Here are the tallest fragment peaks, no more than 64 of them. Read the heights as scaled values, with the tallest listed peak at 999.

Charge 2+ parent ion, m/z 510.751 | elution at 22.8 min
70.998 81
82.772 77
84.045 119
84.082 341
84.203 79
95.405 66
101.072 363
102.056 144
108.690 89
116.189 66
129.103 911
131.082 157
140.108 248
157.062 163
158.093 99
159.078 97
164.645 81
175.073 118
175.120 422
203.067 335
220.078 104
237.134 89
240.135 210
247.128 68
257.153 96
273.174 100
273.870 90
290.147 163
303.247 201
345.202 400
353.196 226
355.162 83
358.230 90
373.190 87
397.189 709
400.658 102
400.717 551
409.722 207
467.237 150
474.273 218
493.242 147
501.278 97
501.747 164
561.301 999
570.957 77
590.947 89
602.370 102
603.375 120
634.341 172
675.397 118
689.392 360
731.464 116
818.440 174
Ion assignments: 175.120 = y1 +R, 290.147 = y2 +D, 474.273 = y3 +K[+56.0262], 561.301 = y4 +S, 689.392 = y5 +K, 345.202 = y5++, 818.440 = y6 +E, 409.722 = y6++, 467.237 = y7++ +D, 203.067 = b2 +SD, 158.093 = y1-NH3, 400.717 = y6-H2O++, 175.073 = a2, 501.747 = precursor-H2O++, 84.045 = E-H2O immonium, 84.082 = K-NH3 immonium, 102.056 = E immonium
Assignment: SDEKSK[+56.0262]DR - probable
Mods: propionylation on K6
Formula: C40H69N13O18
Theoretical neutral mass: 1019.4884 Da
Explained intensity: 46%
Protein match: RNA-binding protein with serine-rich domain 1 (RNPS1, Q15287)
Measured neutral mass: 1019.487 Da
Residues whose order the peaks leave open: none

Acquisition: This one is from Homo sapiens. The study asks how pediatric glioma histone H3.3 mutations (K27M, G34R, G34V) affect histone modifications alongside aberrant DNA repair. U2OS cells expressing SNAP-tagged wild-type or mutant H3.3 were extracted, and histone bands were profiled for post-translational modifications by label-free LC-MS/MS, with solvent blanks included. The sample: strain: U2OS; material: cells (histone gel bands from total extract). Cleavage enzyme: trypsin. Fragmentation by HCD; spectra measured on Q Exactive HF.